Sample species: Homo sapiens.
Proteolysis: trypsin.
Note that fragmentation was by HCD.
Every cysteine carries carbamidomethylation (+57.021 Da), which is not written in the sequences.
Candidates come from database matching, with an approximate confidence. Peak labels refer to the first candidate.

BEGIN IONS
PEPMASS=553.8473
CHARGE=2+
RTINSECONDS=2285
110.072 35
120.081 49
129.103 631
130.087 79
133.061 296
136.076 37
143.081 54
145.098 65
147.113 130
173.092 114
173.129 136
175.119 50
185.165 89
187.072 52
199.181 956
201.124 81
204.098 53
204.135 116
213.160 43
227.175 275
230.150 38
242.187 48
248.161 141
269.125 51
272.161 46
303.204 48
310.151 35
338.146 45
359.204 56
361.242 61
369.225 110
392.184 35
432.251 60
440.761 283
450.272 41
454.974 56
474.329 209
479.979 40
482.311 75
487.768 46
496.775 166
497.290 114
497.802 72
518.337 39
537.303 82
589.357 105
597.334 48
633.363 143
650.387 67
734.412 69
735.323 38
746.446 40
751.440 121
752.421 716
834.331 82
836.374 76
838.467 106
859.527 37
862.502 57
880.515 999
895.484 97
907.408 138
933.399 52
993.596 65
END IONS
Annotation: 147.113 = y1, 248.161 = y2, 361.242 = y3, 474.329 = y4, 589.357 = y5, 752.421 = y6, 880.515 = y7, 440.761 = y7++, 993.596 = y8, 227.175 = b2, 518.337 = b4, 633.363 = b5, 746.446 = b6, 859.527 = b7, 129.103 = y1-H2O, 130.087 = y1-NH3, 230.150 = y2-H2O, 734.412 = y6-H2O, 862.502 = y7-H2O, 432.251 = y7-NH3++, 199.181 = a2, 242.187 = int. IK, 392.184 = int. YDI, 136.076 = immonium Y
Potential peptides: {"IIKYDILTK": "99%"}
PTMs: none; Chemical formula: C53H91N11O14; Monoisotopic mass: 1105.6747 Da; Precursor mass error: +4.8 ppm; Source protein: Beta,beta-carotene 15,15'-dioxygenase (BCO1, Q9HAY6); Protein's organism: Homo sapiens; Precursor neutral mass: 1105.680 Da